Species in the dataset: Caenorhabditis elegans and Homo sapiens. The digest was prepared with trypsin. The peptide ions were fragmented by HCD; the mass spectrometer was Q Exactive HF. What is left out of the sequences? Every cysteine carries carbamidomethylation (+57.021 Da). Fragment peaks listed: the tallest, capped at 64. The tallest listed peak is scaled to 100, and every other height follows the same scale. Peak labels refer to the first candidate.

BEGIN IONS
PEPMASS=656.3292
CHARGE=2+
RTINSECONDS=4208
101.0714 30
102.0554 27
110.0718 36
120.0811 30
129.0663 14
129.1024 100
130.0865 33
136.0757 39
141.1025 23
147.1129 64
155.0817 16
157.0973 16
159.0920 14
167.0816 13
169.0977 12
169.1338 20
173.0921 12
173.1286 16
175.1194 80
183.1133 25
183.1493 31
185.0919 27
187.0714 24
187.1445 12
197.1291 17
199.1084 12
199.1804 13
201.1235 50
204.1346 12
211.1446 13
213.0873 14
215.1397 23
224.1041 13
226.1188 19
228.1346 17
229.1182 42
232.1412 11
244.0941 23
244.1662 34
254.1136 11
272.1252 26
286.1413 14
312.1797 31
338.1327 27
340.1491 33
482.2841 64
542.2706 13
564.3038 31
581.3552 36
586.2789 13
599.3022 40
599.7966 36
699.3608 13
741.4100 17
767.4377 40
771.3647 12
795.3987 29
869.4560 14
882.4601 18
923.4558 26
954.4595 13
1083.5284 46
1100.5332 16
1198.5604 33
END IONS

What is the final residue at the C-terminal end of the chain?
R = arginine.

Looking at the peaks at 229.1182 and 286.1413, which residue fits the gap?
The residue mass of glycine (G) is 57.0215, which matches the gap of 57.0231.

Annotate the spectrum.
y1 175.12, y4 482.28, a2 201.12, y10 1083.53, b2 229.12, y6 767.44, y5 581.36, immonium H 110.07, y11 1198.56, y2 312.18, y7 882.46, immonium W 159.09, b3 286.14, y10^2 542.27

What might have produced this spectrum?
#1 IDGGSDWVGIHR (high, 99%)

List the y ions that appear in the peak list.
y1, y2, y4, y5, y6, y7, y10 and y11.